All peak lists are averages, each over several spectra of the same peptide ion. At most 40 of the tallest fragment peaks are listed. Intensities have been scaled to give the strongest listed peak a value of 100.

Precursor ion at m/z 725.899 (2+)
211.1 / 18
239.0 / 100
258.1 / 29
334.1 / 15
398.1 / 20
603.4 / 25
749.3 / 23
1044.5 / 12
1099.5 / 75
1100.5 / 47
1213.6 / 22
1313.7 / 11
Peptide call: HTLPDGQVITIEK
Estimated confidence: probable, 90%
Modified residues: none
Elemental formula: C64H107N17O21
Share of listed intensity explained: 89%
Backbone bonds with an ion: 5 of 12
Residues the ladder does not order: P4-Q7, I9-K13
Matched peaks: 211.1 is a2 | 239.0 is b2 | 258.1 is y2-18 | 334.1 is b3-18 | 603.4 is y5 | 749.3 is b7 | 1044.5 is b10-18 | 1099.5 is y10 | 1100.5 is y10+i | 1313.7 is y12

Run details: The sample was obtained from Zea mays. Ion dissociation was performed by HCD. The fragment scans are low resolution (about ±0.5 m/z).